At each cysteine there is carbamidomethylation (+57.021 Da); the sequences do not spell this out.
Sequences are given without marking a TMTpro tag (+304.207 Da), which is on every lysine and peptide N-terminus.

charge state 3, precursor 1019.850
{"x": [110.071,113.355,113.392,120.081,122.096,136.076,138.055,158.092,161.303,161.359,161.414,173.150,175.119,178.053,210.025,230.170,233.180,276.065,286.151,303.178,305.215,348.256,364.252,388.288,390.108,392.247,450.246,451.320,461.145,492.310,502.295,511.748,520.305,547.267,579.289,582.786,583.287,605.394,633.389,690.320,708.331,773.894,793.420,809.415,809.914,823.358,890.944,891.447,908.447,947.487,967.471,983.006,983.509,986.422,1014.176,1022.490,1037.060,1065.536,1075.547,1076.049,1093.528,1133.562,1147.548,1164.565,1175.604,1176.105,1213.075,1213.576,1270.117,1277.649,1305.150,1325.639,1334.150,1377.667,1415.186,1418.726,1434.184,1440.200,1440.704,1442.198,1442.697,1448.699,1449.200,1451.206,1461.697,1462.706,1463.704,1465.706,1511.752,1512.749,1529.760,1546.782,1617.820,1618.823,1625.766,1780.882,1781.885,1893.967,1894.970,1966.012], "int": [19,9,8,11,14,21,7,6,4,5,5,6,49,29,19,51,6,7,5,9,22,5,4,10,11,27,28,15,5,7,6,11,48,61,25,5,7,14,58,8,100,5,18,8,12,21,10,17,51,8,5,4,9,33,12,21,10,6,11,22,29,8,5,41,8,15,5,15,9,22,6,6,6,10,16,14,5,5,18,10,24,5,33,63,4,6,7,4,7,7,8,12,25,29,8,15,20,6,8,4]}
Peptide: SQICDNAALYAQKYDEEFQR (confidence 0.99)
Molecular formula: C121[13C]14H207N31[15N]4O43S | Theoretical neutral mass: 3056.5159 Da | Share of listed intensity explained: 67% | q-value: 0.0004 | Source protein: Exportin-2 (Cse1l, Q9ERK4) | Position in protein: 269-288 | Species: Mus musculus | Measured neutral mass: 3056.528 Da | Stretches of unproven order: none
Assigned peaks: 120.081 immonium F; 136.076 immonium Y; 158.092 y1-NH3; 175.119 y1; 276.065 internal CD; 286.151 y2-NH3; 303.178 y2; 305.215 whole tag; 364.252 a1; 390.108 internal CDN; 392.247 b1; 450.246 y3; 461.145 internal CDNA; 492.310 a2; 502.295 b2-H2O; 520.305 b2; 579.289 y4; 605.394 a3; 633.389 b3; 690.320 y5-H2O; 708.331 y5; 773.894 y9²⁺; 793.420 b4; 809.415 y10²⁺; 809.914 y10²⁺ M+1; 823.358 y6; 890.944 y11²⁺; 891.447 y11²⁺ M+1; 908.447 b5; 947.487 y12²⁺; 983.006 y13²⁺; 983.509 y13²⁺ M+1; 986.422 y7; 1014.176 precursor-NH3³⁺; 1022.490 b6; 1065.536 a7; 1075.547 y15²⁺; 1076.049 y15²⁺ M+1; 1093.528 b7; 1147.548 b8-NH3; 1164.565 b8; 1175.604 b15²⁺; 1176.105 b15²⁺ M+1; 1213.075 y17²⁺; 1277.649 b9; 1418.726 y8; 1440.704 b10; 1442.198 b19²⁺; 1442.697 b19²⁺ M+1; 1511.752 b11; 1512.749 b11 M+1; 1529.760 y9-NH3; 1546.782 y9; 1617.820 y10; 1618.823 y10 M+1; 1780.882 y11; 1781.885 y11 M+1; 1893.967 y12; 1894.970 y12 M+1

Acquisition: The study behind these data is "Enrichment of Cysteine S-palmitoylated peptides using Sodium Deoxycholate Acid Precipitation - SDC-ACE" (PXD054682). Organisms in this study: Acyrthosiphon pisum and Mus musculus. Experimental condition: material: tissue membrane protein fraction (pooled TMT mix of six tissues); tmt channels: kidney, heart, brain, liver, brown adipose tissue, white adipose tissue (2 replicates each), tissue mixture; extract: SDC-ACE enriched de-palmitoylated peptides; method: TMTpro labelling, high pH RP fractionation, Orbitrap Exploris 480, HCD; fraction: high pH fraction 04. Proteolysis: trypsin. The fragmentation method was HCD.